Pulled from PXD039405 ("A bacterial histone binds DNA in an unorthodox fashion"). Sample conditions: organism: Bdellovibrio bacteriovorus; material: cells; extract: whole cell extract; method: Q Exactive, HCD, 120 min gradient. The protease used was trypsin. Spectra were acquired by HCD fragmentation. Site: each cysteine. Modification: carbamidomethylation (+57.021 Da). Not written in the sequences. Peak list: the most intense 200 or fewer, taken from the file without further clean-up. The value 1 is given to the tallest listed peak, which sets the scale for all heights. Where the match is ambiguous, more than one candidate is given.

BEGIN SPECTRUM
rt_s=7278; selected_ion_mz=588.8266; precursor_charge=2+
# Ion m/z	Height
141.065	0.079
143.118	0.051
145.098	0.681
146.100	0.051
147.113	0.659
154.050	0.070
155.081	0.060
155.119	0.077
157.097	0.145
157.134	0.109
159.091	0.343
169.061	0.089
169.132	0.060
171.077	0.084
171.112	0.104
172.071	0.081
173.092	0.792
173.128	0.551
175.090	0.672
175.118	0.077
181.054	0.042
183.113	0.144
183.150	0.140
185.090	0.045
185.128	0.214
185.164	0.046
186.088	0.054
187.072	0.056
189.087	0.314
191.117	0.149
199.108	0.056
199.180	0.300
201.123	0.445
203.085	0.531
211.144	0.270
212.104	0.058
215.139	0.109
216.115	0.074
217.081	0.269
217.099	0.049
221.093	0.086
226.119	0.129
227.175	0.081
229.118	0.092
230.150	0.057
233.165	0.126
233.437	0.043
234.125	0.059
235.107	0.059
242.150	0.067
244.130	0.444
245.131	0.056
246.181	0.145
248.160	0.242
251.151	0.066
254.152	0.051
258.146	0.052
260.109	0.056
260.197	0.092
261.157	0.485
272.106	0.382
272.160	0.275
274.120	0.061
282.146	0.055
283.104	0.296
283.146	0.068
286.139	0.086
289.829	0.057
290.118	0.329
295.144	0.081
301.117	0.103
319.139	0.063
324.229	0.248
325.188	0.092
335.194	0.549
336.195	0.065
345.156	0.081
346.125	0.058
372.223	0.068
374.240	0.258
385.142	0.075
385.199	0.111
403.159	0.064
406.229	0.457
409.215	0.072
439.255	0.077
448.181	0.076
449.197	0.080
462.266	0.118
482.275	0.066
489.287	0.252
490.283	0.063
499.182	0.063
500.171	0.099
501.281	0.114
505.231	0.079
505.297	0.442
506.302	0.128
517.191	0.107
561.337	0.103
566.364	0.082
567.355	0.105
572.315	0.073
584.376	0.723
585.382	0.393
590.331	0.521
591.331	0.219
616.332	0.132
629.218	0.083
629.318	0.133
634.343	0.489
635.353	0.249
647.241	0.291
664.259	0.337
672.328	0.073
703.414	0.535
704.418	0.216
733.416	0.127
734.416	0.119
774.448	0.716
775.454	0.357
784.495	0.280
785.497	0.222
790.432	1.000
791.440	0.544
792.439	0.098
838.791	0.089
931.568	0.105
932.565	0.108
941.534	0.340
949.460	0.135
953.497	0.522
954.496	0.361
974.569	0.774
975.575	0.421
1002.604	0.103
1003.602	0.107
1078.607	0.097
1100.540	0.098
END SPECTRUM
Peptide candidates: {"AMSLAITGWVK": "very high, 99%"}
PTMs: none
Precursor error: +1.2 ppm
Matched intensity: 24%
Backbone bonds with an ion: 7 of 10
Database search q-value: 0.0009
Neutral mass: 1175.639 Da
Order not fixed by the main ion series: A1-M2, I6-T7, G8-W9
Marked peaks: [(147.113, "y1"), (159.091, "imm W"), (175.090, "a2"), (203.085, "b2"), (246.181, "y2"), (254.152, "int SLA-H2O"), (272.106, "b3-H2O"), (272.160, "int SLA"), (290.118, "b3"), (345.156, "int TGW"), (489.287, "y4"), (572.315, "y5-H2O"), (703.414, "y6"), (704.418, "y6 isotope"), (774.448, "y7"), (775.454, "y7 isotope"), (974.569, "y9"), (975.575, "y9 isotope")]
Probably mixed in: SEEGNFFYGVEVASTK, charge 3, m/z 588.61; its peaks: b2 217.081, y2 248.160, y3 335.194, b3 346.125, y4 406.229, y5 505.297, b5 517.191, y6 634.343, b6 664.259, y8 790.432, y9 953.497